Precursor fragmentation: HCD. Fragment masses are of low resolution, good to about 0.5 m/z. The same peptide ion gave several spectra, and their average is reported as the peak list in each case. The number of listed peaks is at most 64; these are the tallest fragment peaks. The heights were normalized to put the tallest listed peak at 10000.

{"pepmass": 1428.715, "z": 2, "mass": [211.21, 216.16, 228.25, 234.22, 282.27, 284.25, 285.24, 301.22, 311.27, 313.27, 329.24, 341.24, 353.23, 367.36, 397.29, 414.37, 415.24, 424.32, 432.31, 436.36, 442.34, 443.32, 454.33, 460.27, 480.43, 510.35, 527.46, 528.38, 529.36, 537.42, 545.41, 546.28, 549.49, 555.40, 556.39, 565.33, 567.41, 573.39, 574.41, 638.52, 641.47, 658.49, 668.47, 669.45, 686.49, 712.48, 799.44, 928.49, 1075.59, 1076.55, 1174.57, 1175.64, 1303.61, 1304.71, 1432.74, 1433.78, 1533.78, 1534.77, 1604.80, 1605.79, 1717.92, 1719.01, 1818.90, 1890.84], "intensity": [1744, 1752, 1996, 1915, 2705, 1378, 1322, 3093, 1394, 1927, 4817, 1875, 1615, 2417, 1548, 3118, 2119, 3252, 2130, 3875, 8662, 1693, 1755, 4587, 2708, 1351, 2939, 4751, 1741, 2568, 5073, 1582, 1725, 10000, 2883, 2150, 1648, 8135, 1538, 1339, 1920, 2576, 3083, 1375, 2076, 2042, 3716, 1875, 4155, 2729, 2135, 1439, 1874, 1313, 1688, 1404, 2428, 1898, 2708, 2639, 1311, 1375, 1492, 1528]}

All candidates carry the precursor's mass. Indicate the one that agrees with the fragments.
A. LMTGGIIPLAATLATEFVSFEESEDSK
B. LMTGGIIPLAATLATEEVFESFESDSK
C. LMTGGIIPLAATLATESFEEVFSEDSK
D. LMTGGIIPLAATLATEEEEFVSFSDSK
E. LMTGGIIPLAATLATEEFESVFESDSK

B, that is, LMTGGIIPLAATLATEEVFESFESDSK. Tally of matched b and y ions: 11 for A, 17 for B, 12 for C, 12 for D and 14 for E.

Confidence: secure
Peak annotations: 234.22 (y2); 436.36 (y4); 565.33 (y5); 712.48 (y6); 799.44 (y7); 928.49 (y8); 1075.59 (y9); 1174.57 (y10); 1303.61 (y11); 1432.74 (y12); 1533.78 (y13); 1604.80 (y14); 1717.92 (y15); 1818.90 (y16); 460.27 (b5); 573.39 (b6); 686.49 (b7); 216.16 (y2-H2O); 228.25 (b2-NH3); 442.34 (b5-H2O); 555.40 (b6-H2O); 668.47 (b7-H2O); 432.31 (a5); 545.41 (a6); 658.49 (a7); 443.32 (b5-H2O 13C); 556.39 (b6-H2O 13C); 574.41 (b6 13C); 669.45 (b7-H2O 13C); 1076.55 (y9 13C); 1175.64 (y10 13C); 1304.71 (y11 13C); 1433.78 (y12 13C); 1534.77 (y13 13C); 1605.79 (y14 13C); 1719.01 (y15 13C)